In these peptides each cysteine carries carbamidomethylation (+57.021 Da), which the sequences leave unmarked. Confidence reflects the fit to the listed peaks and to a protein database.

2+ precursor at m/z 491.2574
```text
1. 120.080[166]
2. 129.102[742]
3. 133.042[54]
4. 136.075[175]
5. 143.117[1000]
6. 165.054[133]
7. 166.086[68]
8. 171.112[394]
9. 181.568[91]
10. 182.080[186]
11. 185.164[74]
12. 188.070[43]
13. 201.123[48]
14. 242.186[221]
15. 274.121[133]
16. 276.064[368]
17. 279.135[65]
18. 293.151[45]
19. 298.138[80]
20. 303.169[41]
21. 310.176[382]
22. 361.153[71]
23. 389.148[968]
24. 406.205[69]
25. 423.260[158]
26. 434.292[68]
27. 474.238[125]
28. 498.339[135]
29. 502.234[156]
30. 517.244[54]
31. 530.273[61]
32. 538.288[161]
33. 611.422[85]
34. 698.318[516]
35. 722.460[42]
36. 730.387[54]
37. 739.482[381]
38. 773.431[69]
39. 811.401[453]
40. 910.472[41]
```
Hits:
- AVICDLKY (confidence 99%)
Error: +0.1 ppm
Share of listed intensity explained: 68%
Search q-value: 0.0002
Protein match: E3 ubiquitin-protein ligase UBR1 (UBR1, Q8IWV7)
Taxon: Homo sapiens
Precursor neutral mass: 980.500 Da
Interpreted peaks: 182.080 (y1); 310.176 (y2); 423.260 (y3); 538.288 (y4); 698.318 (y5); 811.401 (y6); 406.205 (y6^2+); 910.472 (y7); 171.112 (b2); 293.151 (y2-17); 143.117 (a2); 242.186 (LK internal); 274.121 (IC internal); 276.064 (CD internal); 389.148 (ICD internal); 502.234 (ICDL internal); 517.244 (CDLK internal); 133.042 (C(cam) immonium); 136.075 (Y immonium)

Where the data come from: The biological source of the sample is Homo sapiens. Digestion protease: chymotrypsin. Acquired on Orbitrap Eclipse with HCD.